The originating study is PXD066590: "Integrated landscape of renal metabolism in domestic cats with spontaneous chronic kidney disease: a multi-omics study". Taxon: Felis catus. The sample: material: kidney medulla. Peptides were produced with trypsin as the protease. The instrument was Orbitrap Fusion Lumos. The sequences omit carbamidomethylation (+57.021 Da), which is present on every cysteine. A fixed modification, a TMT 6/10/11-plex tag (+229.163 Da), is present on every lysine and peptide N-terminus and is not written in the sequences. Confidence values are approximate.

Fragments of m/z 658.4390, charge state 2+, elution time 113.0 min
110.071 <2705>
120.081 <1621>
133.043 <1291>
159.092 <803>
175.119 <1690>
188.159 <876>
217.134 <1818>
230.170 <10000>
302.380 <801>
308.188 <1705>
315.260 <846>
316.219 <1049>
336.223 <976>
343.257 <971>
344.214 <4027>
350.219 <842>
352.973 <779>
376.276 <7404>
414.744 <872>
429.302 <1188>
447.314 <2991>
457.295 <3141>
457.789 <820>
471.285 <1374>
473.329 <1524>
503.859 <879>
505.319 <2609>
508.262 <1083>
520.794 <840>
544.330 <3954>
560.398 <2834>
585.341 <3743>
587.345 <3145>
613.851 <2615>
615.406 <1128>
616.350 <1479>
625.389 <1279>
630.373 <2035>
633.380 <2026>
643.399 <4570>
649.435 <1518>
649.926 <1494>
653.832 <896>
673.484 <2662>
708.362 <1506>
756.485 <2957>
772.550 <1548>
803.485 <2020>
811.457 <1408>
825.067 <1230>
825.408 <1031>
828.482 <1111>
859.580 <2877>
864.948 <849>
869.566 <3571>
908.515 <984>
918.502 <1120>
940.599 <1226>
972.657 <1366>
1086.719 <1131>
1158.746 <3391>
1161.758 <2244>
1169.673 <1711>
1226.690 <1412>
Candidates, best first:
1. NLSVILAK, confident, 99%
Mass error: -0.5 ppm | Backbone bonds with an ion: 7 of 7 | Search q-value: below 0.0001
Interpreted peaks: 376.28 y1+, 447.31 y2+, 560.40 y3+, 673.48 y4+, 772.55 y5+, 859.58 y6+, 344.21 b1+, 457.30 b2+, 544.33 b3+, 643.40 b4+, 756.49 b5+, 869.57 b6+, 940.60 b7+, 625.39 b4-H2O+, 316.22 a1+, 429.30 a2+, 615.41 a4+, 649.44 prec-H2O++, 649.93 prec-NH3++, 230.17 intact tag